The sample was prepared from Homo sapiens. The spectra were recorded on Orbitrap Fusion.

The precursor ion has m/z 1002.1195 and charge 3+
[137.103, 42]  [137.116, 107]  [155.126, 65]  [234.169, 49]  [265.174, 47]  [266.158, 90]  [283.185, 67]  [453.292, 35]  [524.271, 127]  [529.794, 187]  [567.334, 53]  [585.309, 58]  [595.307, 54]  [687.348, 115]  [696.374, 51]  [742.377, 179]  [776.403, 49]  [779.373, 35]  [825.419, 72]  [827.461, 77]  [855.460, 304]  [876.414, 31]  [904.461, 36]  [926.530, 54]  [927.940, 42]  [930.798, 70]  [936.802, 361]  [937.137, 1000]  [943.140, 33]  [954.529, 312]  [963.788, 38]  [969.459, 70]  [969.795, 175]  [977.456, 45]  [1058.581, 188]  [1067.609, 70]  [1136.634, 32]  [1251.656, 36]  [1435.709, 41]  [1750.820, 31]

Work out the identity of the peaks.
954.529	b8+
855.460	b7+
1058.581	y9+
529.794	y9++
742.377	b6+
969.795	p-H3PO4+++ iso1
524.271	b4+
687.348	y12++
137.116	y1-H2O+
266.158	y2-NH3+
827.461	a7+
825.419	y7+
969.459	p-H3PO4+++
1067.609	b9+
283.185	y2+
155.126	y1+
585.309	y10-H2O++
595.307	b5+
926.530	a8+
567.334	y5+
696.374	y6+
234.169	int PK(+8)
265.174	y2-H2O+
1251.656	b11-H3PO4+
779.373	y14-H3PO4++
453.292	y4+
1136.634	b10-H3PO4+

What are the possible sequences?
- R(+10)LEDAFIVIS(ph)DS(ph)DGEEPK(+8)EENGLQK(+8) (prob. 99%)

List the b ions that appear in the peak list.
b4, b5, b6, b7, b8 and b9.